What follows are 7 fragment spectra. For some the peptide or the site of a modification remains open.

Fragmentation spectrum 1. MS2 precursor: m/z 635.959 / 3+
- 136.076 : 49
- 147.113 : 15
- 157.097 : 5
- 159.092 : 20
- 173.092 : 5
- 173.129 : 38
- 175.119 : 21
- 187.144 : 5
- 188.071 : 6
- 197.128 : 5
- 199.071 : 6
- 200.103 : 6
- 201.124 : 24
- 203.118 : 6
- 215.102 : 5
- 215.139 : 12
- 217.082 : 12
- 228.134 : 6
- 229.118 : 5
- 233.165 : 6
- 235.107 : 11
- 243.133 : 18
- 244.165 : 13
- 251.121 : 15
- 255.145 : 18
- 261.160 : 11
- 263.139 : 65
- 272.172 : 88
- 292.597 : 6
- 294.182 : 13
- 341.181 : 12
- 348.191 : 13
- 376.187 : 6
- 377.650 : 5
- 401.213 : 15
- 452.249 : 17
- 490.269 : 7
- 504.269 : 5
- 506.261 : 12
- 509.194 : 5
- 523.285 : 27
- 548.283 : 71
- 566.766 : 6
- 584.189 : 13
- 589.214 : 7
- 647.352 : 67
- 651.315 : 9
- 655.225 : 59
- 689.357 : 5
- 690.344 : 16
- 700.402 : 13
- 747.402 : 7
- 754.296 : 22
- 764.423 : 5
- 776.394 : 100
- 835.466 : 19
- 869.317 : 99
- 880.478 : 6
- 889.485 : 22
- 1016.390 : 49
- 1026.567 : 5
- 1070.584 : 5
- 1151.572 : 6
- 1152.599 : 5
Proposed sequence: TVFMEDMSEAQLASAFK via the M+1 peak [more likely than not, 80%] or TVFMEDMSEAQ(deam)LASAFK [less likely, 5%]
Explained peaks under the best match:
- 136.076 : 49 = unknown
- 147.113 : 15 = y(1)
- 157.097 : 5 = unknown
- 159.092 : 20 = unknown
- 173.092 : 5 = unknown
- 173.129 : 38 = a(2)
- 175.119 : 21 = unknown
- 187.144 : 5 = unknown
- 188.071 : 6 = unknown
- 197.128 : 5 = unknown
- 199.071 : 6 = unknown
- 200.103 : 6 = unknown
- 201.124 : 24 = b(2)
- 203.118 : 6 = unknown
- 215.102 : 5 = unknown
- 215.139 : 12 = unknown
- 217.082 : 12 = unknown
- 228.134 : 6 = unknown
- 229.118 : 5 = unknown
- 233.165 : 6 = unknown
- 235.107 : 11 = unknown
- 243.133 : 18 = unknown
- 244.165 : 13 = unknown
- 251.121 : 15 = unknown
- 255.145 : 18 = unknown
- 261.160 : 11 = unknown
- 263.139 : 65 = unknown
- 272.172 : 88 = unknown
- 292.597 : 6 = unknown
- 294.182 : 13 = y(2)
- 341.181 : 12 = unknown
- 348.191 : 13 = b(3)
- 376.187 : 6 = unknown
- 377.650 : 5 = unknown
- 401.213 : 15 = unknown
- 452.249 : 17 = y(4)
- 490.269 : 7 = unknown
- 504.269 : 5 = unknown
- 506.261 : 12 = y(5)-NH3
- 509.194 : 5 = unknown
- 523.285 : 27 = y(5)
- 548.283 : 71 = unknown
- 566.766 : 6 = unknown
- 584.189 : 13 = unknown
- 589.214 : 7 = unknown
- 647.352 : 67 = unknown
- 651.315 : 9 = unknown
- 655.225 : 59 = unknown
- 689.357 : 5 = unknown
- 690.344 : 16 = unknown
- 700.402 : 13 = unknown
- 747.402 : 7 = y(7)-NH3
- 754.296 : 22 = unknown
- 764.423 : 5 = y(7)
- 776.394 : 100 = unknown
- 835.466 : 19 = y(8)
- 869.317 : 99 = unknown
- 880.478 : 6 = unknown
- 889.485 : 22 = unknown
- 1016.390 : 49 = unknown
- 1026.567 : 5 = unknown
- 1070.584 : 5 = unknown
- 1151.572 : 6 = unknown
- 1152.599 : 5 = unknown
Probable second peptide in the scan: HGNC(cam)DAVDFLEVFEPR, charge 3, m/z 635.62; its peaks: y(1) (175.119); y(2) (272.172); y(3) (401.213); y(4) (548.283); b(5) (584.189); y(5) (647.352); b(6) (655.225); b(7) (754.296); y(6) (776.394); b(8) (869.317); b(9) (1016.390); y(9) (1151.572)

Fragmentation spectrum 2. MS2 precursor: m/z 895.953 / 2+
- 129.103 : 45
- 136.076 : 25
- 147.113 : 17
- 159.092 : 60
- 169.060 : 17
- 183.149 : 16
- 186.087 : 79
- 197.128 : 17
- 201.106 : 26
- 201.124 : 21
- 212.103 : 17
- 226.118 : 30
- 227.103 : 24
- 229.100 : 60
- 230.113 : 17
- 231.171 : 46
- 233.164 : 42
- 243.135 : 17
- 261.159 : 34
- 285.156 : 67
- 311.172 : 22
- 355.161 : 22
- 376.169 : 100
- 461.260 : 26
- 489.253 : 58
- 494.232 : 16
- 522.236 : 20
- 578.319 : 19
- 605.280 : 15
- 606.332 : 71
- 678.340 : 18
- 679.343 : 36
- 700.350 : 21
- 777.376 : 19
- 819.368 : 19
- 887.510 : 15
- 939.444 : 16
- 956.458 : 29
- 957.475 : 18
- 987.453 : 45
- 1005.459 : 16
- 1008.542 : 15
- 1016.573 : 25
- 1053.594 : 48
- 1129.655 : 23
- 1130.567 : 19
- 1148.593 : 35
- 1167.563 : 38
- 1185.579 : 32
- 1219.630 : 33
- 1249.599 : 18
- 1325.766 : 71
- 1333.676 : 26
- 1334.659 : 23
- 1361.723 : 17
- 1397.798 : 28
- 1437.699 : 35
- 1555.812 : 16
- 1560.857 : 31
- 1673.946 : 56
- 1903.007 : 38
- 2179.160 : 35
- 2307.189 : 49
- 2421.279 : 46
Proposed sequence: GQVLEESNVAGTPMFIV [highly likely, 90%]
Calculated monoisotopic mass: 1789.8920 Da
Bonds covered: 4 of 16
Explained peaks:
- 129.103 : 45 = unknown
- 136.076 : 25 = unknown
- 147.113 : 17 = unknown
- 159.092 : 60 = unknown
- 169.060 : 17 = b(2)-NH3
- 183.149 : 16 = unknown
- 186.087 : 79 = b(2)
- 197.128 : 17 = unknown
- 201.106 : 26 = unknown
- 201.124 : 21 = unknown
- 212.103 : 17 = unknown
- 226.118 : 30 = unknown
- 227.103 : 24 = unknown
- 229.100 : 60 = unknown
- 230.113 : 17 = unknown
- 231.171 : 46 = y(2)
- 233.164 : 42 = unknown
- 243.135 : 17 = unknown
- 261.159 : 34 = unknown
- 285.156 : 67 = b(3)
- 311.172 : 22 = unknown
- 355.161 : 22 = unknown
- 376.169 : 100 = unknown
- 461.260 : 26 = unknown
- 489.253 : 58 = unknown
- 494.232 : 16 = unknown
- 522.236 : 20 = unknown
- 578.319 : 19 = unknown
- 605.280 : 15 = unknown
- 606.332 : 71 = y(5)
- 678.340 : 18 = unknown
- 679.343 : 36 = unknown
- 700.350 : 21 = unknown
- 777.376 : 19 = unknown
- 819.368 : 19 = unknown
- 887.510 : 15 = unknown
- 939.444 : 16 = b(9)-NH3
- 956.458 : 29 = unknown
- 957.475 : 18 = unknown
- 987.453 : 45 = unknown
- 1005.459 : 16 = unknown
- 1008.542 : 15 = unknown
- 1016.573 : 25 = unknown
- 1053.594 : 48 = unknown
- 1129.655 : 23 = unknown
- 1130.567 : 19 = unknown
- 1148.593 : 35 = unknown
- 1167.563 : 38 = b(12)-H2O
- 1185.579 : 32 = b(12)
- 1219.630 : 33 = unknown
- 1249.599 : 18 = unknown
- 1325.766 : 71 = unknown
- 1333.676 : 26 = unknown
- 1334.659 : 23 = unknown
- 1361.723 : 17 = unknown
- 1397.798 : 28 = unknown
- 1437.699 : 35 = unknown
- 1555.812 : 16 = unknown
- 1560.857 : 31 = unknown
- 1673.946 : 56 = unknown
- 1903.007 : 38 = unknown
- 2179.160 : 35 = unknown
- 2307.189 : 49 = unknown
- 2421.279 : 46 = unknown

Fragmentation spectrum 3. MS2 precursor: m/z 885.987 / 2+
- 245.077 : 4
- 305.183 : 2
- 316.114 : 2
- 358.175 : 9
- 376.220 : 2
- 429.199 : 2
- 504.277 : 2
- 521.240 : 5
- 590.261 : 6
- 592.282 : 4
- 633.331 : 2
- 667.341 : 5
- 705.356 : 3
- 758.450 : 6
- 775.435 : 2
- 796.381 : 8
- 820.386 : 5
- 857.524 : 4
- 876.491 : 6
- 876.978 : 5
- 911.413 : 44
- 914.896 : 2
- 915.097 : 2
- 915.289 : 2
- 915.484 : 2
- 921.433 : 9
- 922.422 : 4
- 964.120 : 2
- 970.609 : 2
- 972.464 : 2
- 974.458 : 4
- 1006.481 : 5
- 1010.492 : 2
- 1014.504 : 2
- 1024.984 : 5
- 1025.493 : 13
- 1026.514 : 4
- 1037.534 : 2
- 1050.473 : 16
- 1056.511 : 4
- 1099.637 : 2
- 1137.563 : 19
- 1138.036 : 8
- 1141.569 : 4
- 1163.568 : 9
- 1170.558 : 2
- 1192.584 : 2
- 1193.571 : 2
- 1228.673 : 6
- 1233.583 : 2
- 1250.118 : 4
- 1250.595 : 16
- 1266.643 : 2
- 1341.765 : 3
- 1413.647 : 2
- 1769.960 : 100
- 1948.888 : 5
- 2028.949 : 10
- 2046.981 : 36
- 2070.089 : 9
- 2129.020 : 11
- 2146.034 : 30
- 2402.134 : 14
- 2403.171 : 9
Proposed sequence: EADLLEELVELVNKR via the M+1 peak [highly likely, 85%]
Calculated monoisotopic mass: 1768.9571 Da
Bonds covered: 8 of 14
Explained peaks:
- 245.077 : 4 = unknown
- 305.183 : 2 = unknown
- 316.114 : 2 = b(3)
- 358.175 : 9 = unknown
- 376.220 : 2 = unknown
- 429.199 : 2 = b(4)
- 504.277 : 2 = unknown
- 521.240 : 5 = unknown
- 590.261 : 6 = unknown
- 592.282 : 4 = unknown
- 633.331 : 2 = unknown
- 667.341 : 5 = unknown
- 705.356 : 3 = unknown
- 758.450 : 6 = y(6)
- 775.435 : 2 = unknown
- 796.381 : 8 = unknown
- 820.386 : 5 = unknown
- 857.524 : 4 = y(7)
- 876.491 : 6 = precursor-H2O++
- 876.978 : 5 = precursor-NH3++
- 911.413 : 44 = unknown
- 914.896 : 2 = unknown
- 915.097 : 2 = unknown
- 915.289 : 2 = unknown
- 915.484 : 2 = unknown
- 921.433 : 9 = unknown
- 922.422 : 4 = unknown
- 964.120 : 2 = unknown
- 970.609 : 2 = y(8)
- 972.464 : 2 = unknown
- 974.458 : 4 = unknown
- 1006.481 : 5 = unknown
- 1010.492 : 2 = unknown
- 1014.504 : 2 = unknown
- 1024.984 : 5 = unknown
- 1025.493 : 13 = unknown
- 1026.514 : 4 = unknown
- 1037.534 : 2 = unknown
- 1050.473 : 16 = unknown
- 1056.511 : 4 = unknown
- 1099.637 : 2 = y(9)
- 1137.563 : 19 = unknown
- 1138.036 : 8 = unknown
- 1141.569 : 4 = b(10)
- 1163.568 : 9 = unknown
- 1170.558 : 2 = unknown
- 1192.584 : 2 = unknown
- 1193.571 : 2 = unknown
- 1228.673 : 6 = y(10)
- 1233.583 : 2 = unknown
- 1250.118 : 4 = unknown
- 1250.595 : 16 = unknown
- 1266.643 : 2 = unknown
- 1341.765 : 3 = y(11)
- 1413.647 : 2 = unknown
- 1769.960 : 100 = precursor
- 1948.888 : 5 = unknown
- 2028.949 : 10 = unknown
- 2046.981 : 36 = unknown
- 2070.089 : 9 = unknown
- 2129.020 : 11 = unknown
- 2146.034 : 30 = unknown
- 2402.134 : 14 = unknown
- 2403.171 : 9 = unknown

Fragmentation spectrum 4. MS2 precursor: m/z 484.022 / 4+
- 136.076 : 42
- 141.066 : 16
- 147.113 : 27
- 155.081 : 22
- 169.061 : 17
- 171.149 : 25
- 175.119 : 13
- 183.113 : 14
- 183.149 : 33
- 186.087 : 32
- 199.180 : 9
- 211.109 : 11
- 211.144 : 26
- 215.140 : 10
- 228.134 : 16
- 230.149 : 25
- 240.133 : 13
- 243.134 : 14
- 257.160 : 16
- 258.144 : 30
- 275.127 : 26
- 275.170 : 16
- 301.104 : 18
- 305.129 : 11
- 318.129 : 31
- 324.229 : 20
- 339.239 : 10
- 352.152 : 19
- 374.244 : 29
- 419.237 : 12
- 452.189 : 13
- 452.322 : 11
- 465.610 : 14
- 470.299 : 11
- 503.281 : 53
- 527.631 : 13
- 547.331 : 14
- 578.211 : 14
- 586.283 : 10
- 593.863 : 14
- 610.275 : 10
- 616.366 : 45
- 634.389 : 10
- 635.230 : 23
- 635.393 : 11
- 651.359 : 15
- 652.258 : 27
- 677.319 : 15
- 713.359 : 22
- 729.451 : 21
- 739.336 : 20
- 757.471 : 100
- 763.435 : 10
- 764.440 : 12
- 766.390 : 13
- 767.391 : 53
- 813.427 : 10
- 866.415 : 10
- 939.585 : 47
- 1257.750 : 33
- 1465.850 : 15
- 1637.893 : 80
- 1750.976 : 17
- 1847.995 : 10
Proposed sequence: (carb)-HHYNGITKPLLLEVQK [more likely than not, 80%]
Explained peaks:
- 136.076 : 42 = Y immonium
- 141.066 : 16 = unknown
- 147.113 : 27 = y(1)
- 155.081 : 22 = unknown
- 169.061 : 17 = unknown
- 171.149 : 25 = unknown
- 175.119 : 13 = unknown
- 183.113 : 14 = unknown
- 183.149 : 33 = unknown
- 186.087 : 32 = unknown
- 199.180 : 9 = unknown
- 211.109 : 11 = unknown
- 211.144 : 26 = unknown
- 215.140 : 10 = unknown
- 228.134 : 16 = unknown
- 230.149 : 25 = unknown
- 240.133 : 13 = unknown
- 243.134 : 14 = unknown
- 257.160 : 16 = y(2)-H2O
- 258.144 : 30 = y(2)-NH3
- 275.127 : 26 = unknown
- 275.170 : 16 = y(2)
- 301.104 : 18 = unknown
- 305.129 : 11 = unknown
- 318.129 : 31 = b(2)
- 324.229 : 20 = PLL internal
- 339.239 : 10 = KPL internal
- 352.152 : 19 = unknown
- 374.244 : 29 = y(3)
- 419.237 : 12 = unknown
- 452.189 : 13 = unknown
- 452.322 : 11 = KPLL internal
- 465.610 : 14 = unknown
- 470.299 : 11 = y(8)++
- 503.281 : 53 = y(4)
- 527.631 : 13 = unknown
- 547.331 : 14 = unknown
- 578.211 : 14 = b(4)-NH3
- 586.283 : 10 = unknown
- 593.863 : 14 = unknown
- 610.275 : 10 = unknown
- 616.366 : 45 = y(5)
- 634.389 : 10 = unknown
- 635.230 : 23 = b(5)-NH3
- 635.393 : 11 = unknown
- 651.359 : 15 = unknown
- 652.258 : 27 = b(5)
- 677.319 : 15 = unknown
- 713.359 : 22 = unknown
- 729.451 : 21 = y(6)
- 739.336 : 20 = unknown
- 757.471 : 100 = unknown
- 763.435 : 10 = unknown
- 764.440 : 12 = unknown
- 766.390 : 13 = unknown
- 767.391 : 53 = unknown
- 813.427 : 10 = unknown
- 866.415 : 10 = unknown
- 939.585 : 47 = y(8)
- 1257.750 : 33 = unknown
- 1465.850 : 15 = unknown
- 1637.893 : 80 = unknown
- 1750.976 : 17 = unknown
- 1847.995 : 10 = unknown

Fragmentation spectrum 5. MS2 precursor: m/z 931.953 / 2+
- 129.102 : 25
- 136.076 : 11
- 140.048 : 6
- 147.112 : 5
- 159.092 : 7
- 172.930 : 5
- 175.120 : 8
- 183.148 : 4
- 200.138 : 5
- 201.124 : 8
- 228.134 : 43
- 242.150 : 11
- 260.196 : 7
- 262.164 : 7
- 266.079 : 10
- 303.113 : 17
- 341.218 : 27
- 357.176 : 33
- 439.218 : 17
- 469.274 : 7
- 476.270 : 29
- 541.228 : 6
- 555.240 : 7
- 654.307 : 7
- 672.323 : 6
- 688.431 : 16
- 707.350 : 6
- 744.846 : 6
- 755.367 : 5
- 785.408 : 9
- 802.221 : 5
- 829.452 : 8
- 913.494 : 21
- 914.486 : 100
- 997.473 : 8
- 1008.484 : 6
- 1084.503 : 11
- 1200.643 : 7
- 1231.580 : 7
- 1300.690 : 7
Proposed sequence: (carb)-ALIQYFSPYVSADMSK [about even, 40%]
Explained peaks:
- 129.102 : 25 = y(1)-H2O
- 136.076 : 11 = Y immonium
- 140.048 : 6 = unknown
- 147.112 : 5 = y(1)
- 159.092 : 7 = unknown
- 172.930 : 5 = unknown
- 175.120 : 8 = unknown
- 183.148 : 4 = unknown
- 200.138 : 5 = a(2)
- 201.124 : 8 = unknown
- 228.134 : 43 = b(2)
- 242.150 : 11 = unknown
- 260.196 : 7 = unknown
- 262.164 : 7 = unknown
- 266.079 : 10 = unknown
- 303.113 : 17 = unknown
- 341.218 : 27 = b(3)
- 357.176 : 33 = unknown
- 439.218 : 17 = unknown
- 469.274 : 7 = b(4)
- 476.270 : 29 = unknown
- 541.228 : 6 = unknown
- 555.240 : 7 = unknown
- 654.307 : 7 = unknown
- 672.323 : 6 = unknown
- 688.431 : 16 = unknown
- 707.350 : 6 = unknown
- 744.846 : 6 = unknown
- 755.367 : 5 = unknown
- 785.408 : 9 = unknown
- 802.221 : 5 = unknown
- 829.452 : 8 = unknown
- 913.494 : 21 = unknown
- 914.486 : 100 = unknown
- 997.473 : 8 = y(9)
- 1008.484 : 6 = unknown
- 1084.503 : 11 = y(10)
- 1200.643 : 7 = unknown
- 1231.580 : 7 = y(11)
- 1300.690 : 7 = unknown

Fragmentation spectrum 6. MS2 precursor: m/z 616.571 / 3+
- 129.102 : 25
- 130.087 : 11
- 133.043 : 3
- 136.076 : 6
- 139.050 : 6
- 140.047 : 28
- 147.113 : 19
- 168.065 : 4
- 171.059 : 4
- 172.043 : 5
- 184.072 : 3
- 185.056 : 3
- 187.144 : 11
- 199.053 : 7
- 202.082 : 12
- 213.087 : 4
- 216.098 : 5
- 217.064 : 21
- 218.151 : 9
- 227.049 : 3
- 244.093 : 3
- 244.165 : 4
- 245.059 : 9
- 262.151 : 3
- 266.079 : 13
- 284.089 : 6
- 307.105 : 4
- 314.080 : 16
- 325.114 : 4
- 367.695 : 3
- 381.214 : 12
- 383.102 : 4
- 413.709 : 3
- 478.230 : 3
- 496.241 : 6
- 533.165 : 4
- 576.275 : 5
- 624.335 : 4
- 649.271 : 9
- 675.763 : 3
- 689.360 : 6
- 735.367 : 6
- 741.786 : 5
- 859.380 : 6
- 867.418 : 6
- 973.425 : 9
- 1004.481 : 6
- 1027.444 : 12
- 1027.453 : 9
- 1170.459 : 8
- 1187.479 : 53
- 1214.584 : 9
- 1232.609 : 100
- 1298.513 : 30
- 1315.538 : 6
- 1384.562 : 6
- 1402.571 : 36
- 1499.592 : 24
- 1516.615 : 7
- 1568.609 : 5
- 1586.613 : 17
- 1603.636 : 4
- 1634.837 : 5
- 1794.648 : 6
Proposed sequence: C(pyrocam)TSNSQC(cam)C(cam)DQKDYAK [more likely than not, 75%]
Explained peaks:
- 129.102 : 25 = y(1)-H2O
- 130.087 : 11 = y(1)-NH3
- 133.043 : 3 = C(cam) immonium
- 136.076 : 6 = Y immonium
- 139.050 : 6 = unknown
- 140.047 : 28 = unknown
- 147.113 : 19 = y(1)
- 168.065 : 4 = unknown
- 171.059 : 4 = unknown
- 172.043 : 5 = unknown
- 184.072 : 3 = SN-H2O internal
- 185.056 : 3 = unknown
- 187.144 : 11 = unknown
- 199.053 : 7 = unknown
- 202.082 : 12 = SN internal
- 213.087 : 4 = unknown
- 216.098 : 5 = SQ internal
- 217.064 : 21 = a(2)
- 218.151 : 9 = y(2)
- 227.049 : 3 = b(2)-H2O
- 244.093 : 3 = DQ internal
- 244.165 : 4 = unknown
- 245.059 : 9 = b(2)
- 262.151 : 3 = unknown
- 266.079 : 13 = unknown
- 284.089 : 6 = unknown
- 307.105 : 4 = unknown
- 314.080 : 16 = b(3)-H2O
- 325.114 : 4 = unknown
- 367.695 : 3 = y(6)-H2O++
- 381.214 : 12 = y(3)
- 383.102 : 4 = unknown
- 413.709 : 3 = unknown
- 478.230 : 3 = y(4)-H2O
- 496.241 : 6 = y(4)
- 533.165 : 4 = b(5)
- 576.275 : 5 = unknown
- 624.335 : 4 = y(5)
- 649.271 : 9 = y(10)-H2O++
- 675.763 : 3 = unknown
- 689.360 : 6 = unknown
- 735.367 : 6 = y(6)-NH3
- 741.786 : 5 = unknown
- 859.380 : 6 = unknown
- 867.418 : 6 = y(7)
- 973.425 : 9 = unknown
- 1004.481 : 6 = unknown
- 1027.444 : 12 = unknown
- 1027.453 : 9 = y(8)
- 1170.459 : 8 = y(9)-NH3
- 1187.479 : 53 = y(9)
- 1214.584 : 9 = unknown
- 1232.609 : 100 = unknown
- 1298.513 : 30 = y(10)-NH3
- 1315.538 : 6 = y(10)
- 1384.562 : 6 = y(11)-H2O
- 1402.571 : 36 = y(11)
- 1499.592 : 24 = y(12)-NH3
- 1516.615 : 7 = y(12)
- 1568.609 : 5 = unknown
- 1586.613 : 17 = y(13)-NH3
- 1603.636 : 4 = y(13)
- 1634.837 : 5 = unknown
- 1794.648 : 6 = unknown

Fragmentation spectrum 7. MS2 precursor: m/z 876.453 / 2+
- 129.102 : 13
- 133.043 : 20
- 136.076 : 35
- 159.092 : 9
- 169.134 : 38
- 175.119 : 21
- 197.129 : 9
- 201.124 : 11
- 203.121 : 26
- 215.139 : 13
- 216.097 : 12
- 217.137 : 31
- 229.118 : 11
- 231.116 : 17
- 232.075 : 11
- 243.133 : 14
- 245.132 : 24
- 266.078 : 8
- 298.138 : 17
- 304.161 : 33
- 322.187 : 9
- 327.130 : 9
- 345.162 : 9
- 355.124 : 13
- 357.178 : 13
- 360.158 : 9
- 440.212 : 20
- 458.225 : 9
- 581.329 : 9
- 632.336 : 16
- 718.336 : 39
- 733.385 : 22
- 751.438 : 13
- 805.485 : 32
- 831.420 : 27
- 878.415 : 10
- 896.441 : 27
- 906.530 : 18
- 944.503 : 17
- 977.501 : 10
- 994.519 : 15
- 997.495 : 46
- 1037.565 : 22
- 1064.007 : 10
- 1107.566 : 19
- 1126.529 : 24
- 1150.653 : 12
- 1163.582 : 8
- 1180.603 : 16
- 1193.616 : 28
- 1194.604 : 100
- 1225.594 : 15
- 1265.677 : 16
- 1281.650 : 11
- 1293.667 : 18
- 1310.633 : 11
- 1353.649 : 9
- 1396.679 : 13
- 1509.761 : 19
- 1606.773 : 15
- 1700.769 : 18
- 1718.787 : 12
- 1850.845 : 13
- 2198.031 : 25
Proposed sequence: IENTVSYILGELDER via the M+1 peak [highly likely, 90%]
Calculated monoisotopic mass: 1749.8785 Da
Bonds covered: 10 of 14
Explained peaks:
- 129.102 : 13 = unknown
- 133.043 : 20 = unknown
- 136.076 : 35 = Y immonium
- 159.092 : 9 = unknown
- 169.134 : 38 = unknown
- 175.119 : 21 = y(1)
- 197.129 : 9 = unknown
- 201.124 : 11 = unknown
- 203.121 : 26 = unknown
- 215.139 : 13 = a(2)
- 216.097 : 12 = unknown
- 217.137 : 31 = unknown
- 229.118 : 11 = unknown
- 231.116 : 17 = unknown
- 232.075 : 11 = unknown
- 243.133 : 14 = b(2)
- 245.132 : 24 = unknown
- 266.078 : 8 = unknown
- 298.138 : 17 = unknown
- 304.161 : 33 = y(2)
- 322.187 : 9 = unknown
- 327.130 : 9 = unknown
- 345.162 : 9 = unknown
- 355.124 : 13 = unknown
- 357.178 : 13 = b(3)
- 360.158 : 9 = unknown
- 440.212 : 20 = b(4)-H2O
- 458.225 : 9 = b(4)
- 581.329 : 9 = unknown
- 632.336 : 16 = unknown
- 718.336 : 39 = y(6)
- 733.385 : 22 = unknown
- 751.438 : 13 = unknown
- 805.485 : 32 = unknown
- 831.420 : 27 = y(7)
- 878.415 : 10 = unknown
- 896.441 : 27 = unknown
- 906.530 : 18 = unknown
- 944.503 : 17 = y(8)
- 977.501 : 10 = unknown
- 994.519 : 15 = unknown
- 997.495 : 46 = unknown
- 1037.565 : 22 = unknown
- 1064.007 : 10 = unknown
- 1107.566 : 19 = y(9)
- 1126.529 : 24 = unknown
- 1150.653 : 12 = unknown
- 1163.582 : 8 = unknown
- 1180.603 : 16 = unknown
- 1193.616 : 28 = unknown
- 1194.604 : 100 = y(10)
- 1225.594 : 15 = unknown
- 1265.677 : 16 = unknown
- 1281.650 : 11 = unknown
- 1293.667 : 18 = y(11)
- 1310.633 : 11 = unknown
- 1353.649 : 9 = unknown
- 1396.679 : 13 = unknown
- 1509.761 : 19 = unknown
- 1606.773 : 15 = unknown
- 1700.769 : 18 = unknown
- 1718.787 : 12 = unknown
- 1850.845 : 13 = unknown
- 2198.031 : 25 = unknown

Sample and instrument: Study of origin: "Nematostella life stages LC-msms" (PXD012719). Taxonomy: Nematostella vectensis. The proteins were cleaved with trypsin. Acquisition instrument: Q Exactive. Fragment m/z values are singly charged equivalents where a charge could be assigned, and as recorded otherwise.